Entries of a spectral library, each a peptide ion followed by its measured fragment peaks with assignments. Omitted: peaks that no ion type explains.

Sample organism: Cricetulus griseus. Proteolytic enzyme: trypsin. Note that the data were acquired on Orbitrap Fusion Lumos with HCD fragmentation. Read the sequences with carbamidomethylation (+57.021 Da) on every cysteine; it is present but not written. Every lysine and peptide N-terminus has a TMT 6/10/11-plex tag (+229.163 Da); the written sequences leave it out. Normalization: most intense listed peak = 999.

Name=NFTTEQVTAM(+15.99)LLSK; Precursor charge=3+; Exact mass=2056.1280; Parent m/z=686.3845
# m/z  int  label
219.0798  81  AM(+15.99) internal
230.1703  422  cleaved tag
311.1716  99  QVT-H2O internal
320.1278  86  TAM(+15.99) internal
329.1821  154  QVT internal
344.2140  102  b1
376.2766  500  y1
463.3079  999  y2
491.2822  150  b2
576.3925  719  y3
592.3303  318  b3
675.3666  204  b4-H2O
689.4766  382  y4
693.3777  380  b4
772.5138  192  y5-CH4SO
794.4247  98  a5
822.4202  671  b5
843.5511  141  y6-CH4SO
922.4835  165  a6
944.5985  176  y7-CH4SO
950.4789  908  b6
1049.5482  216  b7
1150.5956  98  b8
Reliability: high

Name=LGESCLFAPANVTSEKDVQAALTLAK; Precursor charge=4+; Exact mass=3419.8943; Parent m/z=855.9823
# m/z  int  label
120.0809  479  F immonium
169.0973  134  AP internal
230.1704  465  cleaved tag
283.1404  330  PAN internal
343.2551  99  b1
376.2765  561  y1
382.2093  105  PANV internal
447.3128  999  y2
529.3190  175  b3
560.3976  380  y3
616.3503  95  b4
661.4451  548  y4
748.3868  120  a5
774.5289  194  y5
776.3815  637  b5
845.5664  99  y6
861.4717  176  a6
889.4665  910  b6
967.0729  126  y14++
967.5742  173  y14++ isotope
1008.5388  116  a7
1036.5339  587  b7
1107.5710  801  b8
1139.5941  89  b17++
1140.0956  173  b17++ isotope
1157.6744  77  y18++
Reliability: high